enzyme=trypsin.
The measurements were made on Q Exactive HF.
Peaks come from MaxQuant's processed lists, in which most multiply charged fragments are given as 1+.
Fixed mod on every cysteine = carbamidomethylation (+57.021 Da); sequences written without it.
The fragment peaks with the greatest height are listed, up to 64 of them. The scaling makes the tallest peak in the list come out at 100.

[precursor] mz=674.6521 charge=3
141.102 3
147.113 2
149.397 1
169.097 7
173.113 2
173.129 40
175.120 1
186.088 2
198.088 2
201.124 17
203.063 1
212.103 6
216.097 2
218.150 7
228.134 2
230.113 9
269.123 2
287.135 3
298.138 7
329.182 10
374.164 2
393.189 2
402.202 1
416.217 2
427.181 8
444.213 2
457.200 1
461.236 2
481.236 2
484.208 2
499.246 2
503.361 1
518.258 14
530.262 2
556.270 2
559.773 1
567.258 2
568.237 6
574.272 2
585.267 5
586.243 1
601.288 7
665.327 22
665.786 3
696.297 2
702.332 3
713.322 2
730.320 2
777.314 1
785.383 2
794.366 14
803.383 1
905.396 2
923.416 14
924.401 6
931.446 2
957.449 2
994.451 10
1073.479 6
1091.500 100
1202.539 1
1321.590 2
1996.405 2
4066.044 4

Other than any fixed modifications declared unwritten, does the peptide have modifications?
No, nothing to report.

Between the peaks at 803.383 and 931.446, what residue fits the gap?
Observed 128.063, residue mass 128.059, matched to glutamine (Q).

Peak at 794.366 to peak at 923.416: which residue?
Observed difference: 129.050. Matching residue: glutamate (E). Residue mass: 129.043.

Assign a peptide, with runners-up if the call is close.
TVQSTGQTQPAEEFGNEAK, probability 99%

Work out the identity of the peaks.
141.10 is int(PA-CO); 147.11 is y1; 169.10 is int(PA); 173.13 is a2; 186.09 is int(GQ); 198.09 is int(QS-H2O); 201.12 is b2; 212.10 is int(QT-H2O); 216.10 is int(QS); 218.15 is y2; 228.13 is int(VQ); 230.11 is int(QT); 269.12 is int(TGQ-H2O); 287.14 is int(TGQ); 298.14 is int(PAE); 329.18 is b3; 374.16 is int(QSTG); 416.22 is b4; 427.18 is int(PAEE); 444.21 is y4-NH3; 461.24 is y4; 499.25 is b5-H2O; 518.26 is y5; 556.27 is b6-H2O; 574.27 is b6; 601.29 is y11-H2O^2+; 665.33 is y6; 702.33 is b7; 785.38 is b8-H2O; 794.37 is y7; 803.38 is b8; 905.40 is y8-H2O; 923.42 is y8; 931.45 is b9; 994.45 is y9; 1073.48 is y10-H2O; 1091.50 is y10; 1202.54 is y11-NH3

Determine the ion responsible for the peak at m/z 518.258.
What appears at m/z 518.258 is y5, namely the last 5 residues (GNEAK), charge 1+.